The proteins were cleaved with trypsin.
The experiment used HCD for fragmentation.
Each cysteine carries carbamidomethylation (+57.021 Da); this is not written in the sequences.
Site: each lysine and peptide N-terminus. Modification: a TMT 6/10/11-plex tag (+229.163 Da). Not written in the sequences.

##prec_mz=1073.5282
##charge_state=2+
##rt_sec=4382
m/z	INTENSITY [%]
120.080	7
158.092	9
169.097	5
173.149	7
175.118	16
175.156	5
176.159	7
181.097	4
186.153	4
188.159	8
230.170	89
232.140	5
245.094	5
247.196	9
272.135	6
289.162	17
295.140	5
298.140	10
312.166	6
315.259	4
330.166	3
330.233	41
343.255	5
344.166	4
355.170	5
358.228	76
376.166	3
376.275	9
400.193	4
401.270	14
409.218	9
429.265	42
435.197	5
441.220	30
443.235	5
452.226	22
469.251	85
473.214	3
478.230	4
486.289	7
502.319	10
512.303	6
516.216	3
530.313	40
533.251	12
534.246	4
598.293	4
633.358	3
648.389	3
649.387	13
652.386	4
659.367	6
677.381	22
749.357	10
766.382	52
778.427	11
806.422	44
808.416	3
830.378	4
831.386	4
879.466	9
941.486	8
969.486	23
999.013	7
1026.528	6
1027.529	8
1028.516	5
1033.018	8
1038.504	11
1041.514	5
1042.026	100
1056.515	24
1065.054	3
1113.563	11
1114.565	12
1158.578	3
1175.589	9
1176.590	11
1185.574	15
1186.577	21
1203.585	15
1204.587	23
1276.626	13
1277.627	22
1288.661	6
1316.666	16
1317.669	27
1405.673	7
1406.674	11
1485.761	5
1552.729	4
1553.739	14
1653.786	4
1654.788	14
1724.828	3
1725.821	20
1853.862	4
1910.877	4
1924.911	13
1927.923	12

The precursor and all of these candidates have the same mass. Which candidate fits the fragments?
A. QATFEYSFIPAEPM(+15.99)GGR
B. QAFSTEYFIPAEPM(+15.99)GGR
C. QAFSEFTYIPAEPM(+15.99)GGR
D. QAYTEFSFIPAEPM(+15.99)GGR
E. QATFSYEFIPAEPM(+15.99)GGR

Candidate A: QATFEYSFIPAEPM(+15.99)GGR.

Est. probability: 95%
Fragment assignments: Imm-F (120.080); y1-17 (158.092); y1 (175.118); tag ion (230.170); y2 (232.140); y3-17 (272.135); y3 (289.162); int(PAE) (298.140); a1 (330.233); b1 (358.228); a2 (401.270); b2 (429.265); y5-64 (469.251); a3 (502.319); b3-18 (512.303); b3 (530.313); y5 (533.251); y6-64 (598.293); a4 (649.387); b4-18 (659.367); b4 (677.381); y8-64 (766.382); a5 (778.427); b5 (806.422); y8 (830.378); y8+i (831.386); y9-64 (879.466); a6 (941.486); b6 (969.486); y10-64 (1026.528); y10-64+i (1027.529); a7 (1028.516); b7-18 (1038.504); b7 (1056.515); y11-64 (1113.563); y11-64+i (1114.565); a8 (1175.589); a8+i (1176.590); b8-18 (1185.574); b8-18+i (1186.577); b8 (1203.585); y12-64 (1276.626); b9 (1316.666); y13-64 (1405.673); y14-64 (1552.729); y15-64 (1653.786); y16-64 (1724.828)